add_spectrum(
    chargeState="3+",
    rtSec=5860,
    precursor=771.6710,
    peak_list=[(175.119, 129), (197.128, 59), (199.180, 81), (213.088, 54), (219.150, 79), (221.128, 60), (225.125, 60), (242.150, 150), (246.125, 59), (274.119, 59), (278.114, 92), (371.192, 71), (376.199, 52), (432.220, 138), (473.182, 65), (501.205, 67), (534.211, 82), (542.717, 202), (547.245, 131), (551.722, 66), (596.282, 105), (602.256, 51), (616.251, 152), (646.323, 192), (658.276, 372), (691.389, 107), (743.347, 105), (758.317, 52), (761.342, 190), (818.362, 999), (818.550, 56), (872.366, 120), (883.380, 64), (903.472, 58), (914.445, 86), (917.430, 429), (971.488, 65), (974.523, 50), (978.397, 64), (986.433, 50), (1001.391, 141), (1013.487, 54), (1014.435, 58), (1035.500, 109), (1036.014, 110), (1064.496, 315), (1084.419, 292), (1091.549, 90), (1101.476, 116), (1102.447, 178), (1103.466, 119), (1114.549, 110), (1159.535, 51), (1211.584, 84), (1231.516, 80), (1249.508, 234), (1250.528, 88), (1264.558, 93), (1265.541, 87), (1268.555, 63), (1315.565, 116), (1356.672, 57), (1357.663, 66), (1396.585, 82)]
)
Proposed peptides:
#1 N(deam)GYHGDLNETFFVGDVDEGAR (95%)
Molecular formula: C100H141N27O37; Calculated monoisotopic mass: 2311.9982 Da; Explained intensity: 57%; Backbone bonds with an ion: 13 of 20; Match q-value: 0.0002; Residues whose order the peaks leave open: N1-H4, G5-L7, E18-A20
Identified fragments: 818.362: y_8, 917.430: y_9, 1064.496: y_10, 1084.419: b_10-H2O, 1249.508: b_11, 542.717: b_10-H2O++, 646.323: y_6, 761.342: y_7, 1102.447: b_10, 616.251: b_11-H2O++, 1001.391: b_9, 432.220: y_4, 547.245: y_5, 175.119: y_1, 872.366: b_8, 743.347: y_7-H2O, 1211.584: y_11, 1396.585: b_12, 1231.516: b_11-H2O, 371.192: int. VGDV, 501.205: b_9++, 551.722: b_10++, 473.182: b_4, 758.317: b_7

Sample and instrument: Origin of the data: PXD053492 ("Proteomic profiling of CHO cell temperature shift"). This one is from Cricetulus griseus. Sample conditions: strain: CHO-K1 (monoclonal antibody producing); material: cells; medium: SFM-II; treatment: temperature shift to 31 °C. Enzymatic digestion was performed using trypsin. Data were collected with HCD fragmentation on Orbitrap Eclipse.